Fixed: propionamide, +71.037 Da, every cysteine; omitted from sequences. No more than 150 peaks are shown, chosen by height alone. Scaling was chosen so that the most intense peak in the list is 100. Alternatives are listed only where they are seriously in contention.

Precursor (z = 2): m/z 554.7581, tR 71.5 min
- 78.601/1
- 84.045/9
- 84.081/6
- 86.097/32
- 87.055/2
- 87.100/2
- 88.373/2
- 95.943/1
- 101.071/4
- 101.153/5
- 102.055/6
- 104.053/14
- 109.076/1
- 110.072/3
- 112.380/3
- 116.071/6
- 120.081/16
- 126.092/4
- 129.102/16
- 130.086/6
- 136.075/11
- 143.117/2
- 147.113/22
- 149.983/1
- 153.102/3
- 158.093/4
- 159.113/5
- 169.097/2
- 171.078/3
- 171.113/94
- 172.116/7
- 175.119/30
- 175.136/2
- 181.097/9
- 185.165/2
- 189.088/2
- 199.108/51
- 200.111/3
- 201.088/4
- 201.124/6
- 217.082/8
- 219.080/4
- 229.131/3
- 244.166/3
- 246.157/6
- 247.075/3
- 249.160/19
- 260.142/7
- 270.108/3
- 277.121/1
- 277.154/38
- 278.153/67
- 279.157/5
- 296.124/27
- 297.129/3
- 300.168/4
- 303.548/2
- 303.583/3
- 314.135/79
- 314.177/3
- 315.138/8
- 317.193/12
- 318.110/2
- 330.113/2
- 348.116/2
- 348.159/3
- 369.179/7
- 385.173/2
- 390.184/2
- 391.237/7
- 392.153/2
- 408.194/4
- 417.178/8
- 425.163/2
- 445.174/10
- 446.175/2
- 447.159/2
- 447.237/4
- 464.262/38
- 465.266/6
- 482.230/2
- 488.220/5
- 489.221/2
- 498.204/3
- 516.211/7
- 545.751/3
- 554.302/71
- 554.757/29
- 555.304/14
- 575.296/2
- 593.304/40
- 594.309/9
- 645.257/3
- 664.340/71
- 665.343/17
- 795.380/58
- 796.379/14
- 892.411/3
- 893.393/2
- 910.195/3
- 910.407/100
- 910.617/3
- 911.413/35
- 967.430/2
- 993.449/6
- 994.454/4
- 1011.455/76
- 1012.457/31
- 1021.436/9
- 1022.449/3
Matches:
  PTDMAEFAAR [99%]
PTMs: none | Formula: C47H73N13O16S | Theoretical neutral mass: 1107.5019 Da | Mass error: -0.2 ppm | Species: Bos taurus | Order not shown by the fragments: none
Marked peaks: 910.407 = y8, 171.113 = a2, 314.135 = b3, 1011.455 = y9, 664.340 = y6, 795.380 = y7, 199.108 = b2, 593.304 = y5, 464.262 = y4, 911.413 = y8 isotope, 1012.457 = y9 isotope, 175.119 = y1, 554.757 = precursor++, 296.124 = b3-H2O, 665.343 = y6 isotope, 120.081 = immonium F, 796.379 = y7 isotope, 104.053 = immonium M, 317.193 = y3, 445.174 = b4, 181.097 = b2-H2O, 594.309 = y5 isotope, 84.045 = immonium E-H2O, 217.082 = internal-TD, 417.178 = a4, 315.138 = b3 isotope, 516.211 = b5, 172.116 = a2 isotope, 993.449 = y9-H2O, 465.266 = y4 isotope, 246.157 = y2, 102.055 = immonium E, 488.220 = a5, 219.080 = internal-DM-CO, 300.168 = y3-NH3, 447.237 = y4-NH3, 158.093 = y1-NH3, 201.088 = internal-AE, 994.454 = y9-H2O isotope, 297.129 = b3-H2O isotope, 645.257 = b6, 229.131 = y2-NH3, 247.075 = internal-DM, 498.204 = b5-H2O, 200.111 = b2 isotope, 545.751 = precursor-H2O++, 318.110 = internal-DMA, 189.088 = internal-TD-CO, 446.175 = b4 isotope, 489.221 = a5 isotope, 575.296 = y5-H2O

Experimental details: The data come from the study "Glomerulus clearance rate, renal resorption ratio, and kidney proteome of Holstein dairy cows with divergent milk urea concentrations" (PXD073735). The material is from Bos taurus. Recorded for this sample: strain: German Holstein; material: kidney cortex and medulla; medium: total mixed ration, 15% crude protein. For digestion, trypsin was used. What were the spectra measured on? Q Exactive HF.